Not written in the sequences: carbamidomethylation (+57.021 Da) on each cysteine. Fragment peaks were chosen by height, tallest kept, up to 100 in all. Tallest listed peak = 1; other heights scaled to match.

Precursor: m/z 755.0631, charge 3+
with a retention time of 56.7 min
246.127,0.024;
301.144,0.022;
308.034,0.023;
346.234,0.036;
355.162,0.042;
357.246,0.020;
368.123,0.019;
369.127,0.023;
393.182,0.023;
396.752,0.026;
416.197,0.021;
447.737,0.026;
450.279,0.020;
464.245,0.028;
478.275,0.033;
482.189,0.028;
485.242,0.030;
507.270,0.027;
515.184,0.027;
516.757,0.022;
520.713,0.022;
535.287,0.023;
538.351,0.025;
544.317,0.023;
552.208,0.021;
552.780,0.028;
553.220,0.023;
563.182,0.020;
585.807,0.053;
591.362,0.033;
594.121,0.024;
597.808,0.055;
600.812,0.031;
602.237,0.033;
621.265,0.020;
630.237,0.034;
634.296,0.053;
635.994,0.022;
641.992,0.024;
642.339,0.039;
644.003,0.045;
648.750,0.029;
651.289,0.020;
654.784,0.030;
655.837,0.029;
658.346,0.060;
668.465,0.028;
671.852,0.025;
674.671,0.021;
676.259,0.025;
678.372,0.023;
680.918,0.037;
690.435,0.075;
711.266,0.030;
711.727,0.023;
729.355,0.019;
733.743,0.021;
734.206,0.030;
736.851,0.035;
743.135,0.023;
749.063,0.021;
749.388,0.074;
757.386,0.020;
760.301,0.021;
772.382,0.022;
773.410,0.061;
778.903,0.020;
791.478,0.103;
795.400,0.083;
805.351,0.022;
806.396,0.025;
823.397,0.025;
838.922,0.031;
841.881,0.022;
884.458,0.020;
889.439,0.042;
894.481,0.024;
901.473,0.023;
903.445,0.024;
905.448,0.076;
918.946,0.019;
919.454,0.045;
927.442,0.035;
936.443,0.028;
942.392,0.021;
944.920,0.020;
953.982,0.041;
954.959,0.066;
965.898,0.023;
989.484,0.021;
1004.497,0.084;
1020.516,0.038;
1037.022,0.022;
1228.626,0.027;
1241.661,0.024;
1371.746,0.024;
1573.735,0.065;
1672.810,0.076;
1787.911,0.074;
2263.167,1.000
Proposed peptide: ILNHLVTYDTAQVHDDAPLK
Confidence: 99%
Molecular formula: C101H159N27O32
Monoisotopic mass: 2262.1644 Da
Mass error: +1.3 ppm
Explained intensity: 48%
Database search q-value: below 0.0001
Source protein: Vitellogenin (LOC115192166, A0A674F724)
Protein positions: 309-328
Observed mass: 2262.167 Da
Order not shown by the fragments: I1-H4, Y8-D9, D15-A17, P18-K20
Peaks accounted for:
357.25,y3
368.12,int(HDD)
447.74,y8^2
450.28,a4
478.28,b4
535.29,b9^2
585.81,b10^2
591.36,b5
597.81,y11^2
658.35,y6
690.44,b6
736.85,y13^2
749.06,prec-18^3
749.39,prec-17^3
791.48,b7
795.40,y7
884.46,y16-18^2
894.48,y8
953.98,b17^2
1004.50,y9-18
1241.66,b11
1573.74,y14
1672.81,y15
2263.17,prec

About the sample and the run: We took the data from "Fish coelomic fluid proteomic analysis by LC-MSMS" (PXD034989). Digested with trypsin. The instrument used was timsTOF Pro.